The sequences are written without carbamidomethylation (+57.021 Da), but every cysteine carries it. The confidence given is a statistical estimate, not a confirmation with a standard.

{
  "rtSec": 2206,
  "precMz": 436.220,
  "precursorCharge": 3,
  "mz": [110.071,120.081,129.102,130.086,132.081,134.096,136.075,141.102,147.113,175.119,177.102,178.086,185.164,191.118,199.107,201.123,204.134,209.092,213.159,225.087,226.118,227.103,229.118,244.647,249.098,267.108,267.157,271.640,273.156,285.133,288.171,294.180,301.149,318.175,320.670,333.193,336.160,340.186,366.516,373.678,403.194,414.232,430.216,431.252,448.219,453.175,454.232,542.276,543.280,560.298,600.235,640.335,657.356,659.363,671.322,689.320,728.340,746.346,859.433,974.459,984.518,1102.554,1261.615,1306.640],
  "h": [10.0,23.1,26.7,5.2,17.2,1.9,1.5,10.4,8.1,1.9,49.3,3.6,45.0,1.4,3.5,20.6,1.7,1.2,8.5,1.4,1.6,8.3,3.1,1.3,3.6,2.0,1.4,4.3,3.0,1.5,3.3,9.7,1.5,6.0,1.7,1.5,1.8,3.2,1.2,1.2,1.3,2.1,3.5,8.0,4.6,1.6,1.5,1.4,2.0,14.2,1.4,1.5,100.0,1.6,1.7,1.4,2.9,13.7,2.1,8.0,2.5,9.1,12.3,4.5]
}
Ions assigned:
129.102: y1-H2O
147.113: y1
974.459: b7
130.086: y1-NH3
1306.640: prec
271.640: b4(2+)
430.216: prec-H2O(3+)
414.232: b3
336.160: b5(2+)
671.322: b5
333.193: y2
542.276: b4
Sequence: ARWQERM[Oxidation]WK
ID confidence: good, 90%
Modifications: oxidation on M7; Chemical formula: C58H87N19O14S; Theoretical neutral mass: 1305.6401 Da; Explained intensity: 14%; Bond coverage: 5 of 8; Neutral mass: 1305.638 Da; Order not fixed by the main ion series: A1-W3, R6-M7

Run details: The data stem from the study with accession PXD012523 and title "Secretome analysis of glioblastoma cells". Sample source (organism): Homo sapiens. The study asks which proteins glioblastoma cells secrete under hypoxia in a PERK-dependent way. Conditioned serum-free media from LN308 cells were collected after 72 h under hypoxia or normoxia, with or without the PERK inhibitor GSK2606414, and analysed by label-free shotgun proteomics. Experimental condition: strain: LN308 glioblastoma cell line; material: conditioned medium (secretome); medium: serum-free DMEM; extract: ethanol-precipitated proteins, tryptic digest. Protein digestion was performed with trypsin. Measured on Q Exactive.